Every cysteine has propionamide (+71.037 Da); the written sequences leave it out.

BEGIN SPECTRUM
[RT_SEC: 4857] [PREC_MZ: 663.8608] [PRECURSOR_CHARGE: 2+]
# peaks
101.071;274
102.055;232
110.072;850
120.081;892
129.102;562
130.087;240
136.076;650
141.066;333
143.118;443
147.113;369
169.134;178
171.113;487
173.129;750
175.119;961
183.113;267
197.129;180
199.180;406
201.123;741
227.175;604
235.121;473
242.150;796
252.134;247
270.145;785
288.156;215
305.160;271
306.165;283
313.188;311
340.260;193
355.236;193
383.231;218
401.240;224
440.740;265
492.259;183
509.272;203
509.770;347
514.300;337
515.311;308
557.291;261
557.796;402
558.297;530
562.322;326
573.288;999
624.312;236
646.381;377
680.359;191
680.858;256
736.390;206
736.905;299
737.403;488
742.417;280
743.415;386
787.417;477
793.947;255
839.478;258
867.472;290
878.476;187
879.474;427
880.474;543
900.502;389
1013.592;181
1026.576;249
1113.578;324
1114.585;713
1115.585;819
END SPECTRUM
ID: TVTFSSLVPGYR - 0.80; something unlisted - 0.20
Measured neutral mass: 1325.707 Da
Labelled peaks:
ion	m/z
imm(F)	120.081
imm(Y)	136.076
a2	173.129
y1	175.119
b2-H2O	183.113
b2	201.123
y4	492.259
b7	736.390
y8	878.476

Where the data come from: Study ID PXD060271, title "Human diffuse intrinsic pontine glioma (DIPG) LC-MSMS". Taxon: Homo sapiens. Protein digestion was performed with trypsin. Acquisition: HCD on Q Exactive HF.